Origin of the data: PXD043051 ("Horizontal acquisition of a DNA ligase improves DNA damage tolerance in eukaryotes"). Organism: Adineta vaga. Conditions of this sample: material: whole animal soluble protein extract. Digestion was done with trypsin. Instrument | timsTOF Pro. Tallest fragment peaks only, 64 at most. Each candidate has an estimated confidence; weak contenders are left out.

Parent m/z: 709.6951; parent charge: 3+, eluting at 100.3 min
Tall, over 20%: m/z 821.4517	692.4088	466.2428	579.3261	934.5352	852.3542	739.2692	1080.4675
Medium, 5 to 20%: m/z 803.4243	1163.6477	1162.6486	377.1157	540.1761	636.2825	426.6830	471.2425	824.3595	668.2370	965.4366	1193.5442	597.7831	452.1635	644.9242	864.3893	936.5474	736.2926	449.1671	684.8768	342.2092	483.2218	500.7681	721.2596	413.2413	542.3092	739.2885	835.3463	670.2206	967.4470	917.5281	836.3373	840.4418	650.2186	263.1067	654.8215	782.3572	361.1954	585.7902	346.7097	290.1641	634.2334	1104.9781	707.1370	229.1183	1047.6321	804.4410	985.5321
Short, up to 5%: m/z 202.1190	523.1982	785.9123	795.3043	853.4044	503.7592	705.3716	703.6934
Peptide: SEC[Carbamidomethyl]YQALIDILELLYQR
Certainty: confident
Chemical formula: C95H151N23O30S
Calculated mass: 2126.0718 Da
Explained intensity: 71%
Bond coverage: 12 of 16
Precursor neutral mass: 2126.063 Da
Residues whose order the peaks leave open: S1-C3, Y15-R17
Annotated peaks: 466.2428 (y3 +YQR); 579.3261 (y4 +L); 290.1641 (y4 2+); 692.4088 (y5 +L); 346.7097 (y5 2+); 821.4517 (y6 +E); 934.5352 (y7 +L); 1047.6321 (y8 +I); 1162.6486 (y9 +D); 377.1157 (b3 +SEC[Carbamidomethyl]); 540.1761 (b4 +Y); 668.2370 (b5 +Q); 739.2692 (b6 +A); 852.3542 (b7 +L); 965.4366 (b8 +I); 1080.4675 (b9 +D); 1193.5442 (b10 +I); 804.4410 (y6-NH3); 650.2186 (b5-H2O); 721.2596 (b6-H2O); 824.3595 (a7); 703.6934 (precursor-H2O 3+); 229.1183 (internal-ID); 413.2413 (internal-ALID); 452.1635 (internal-C[Carbamidomethyl]YQ); 471.2425 (internal-DILE); 523.1982 (internal-C[Carbamidomethyl]YQA); 1163.6477 (y9 isotope)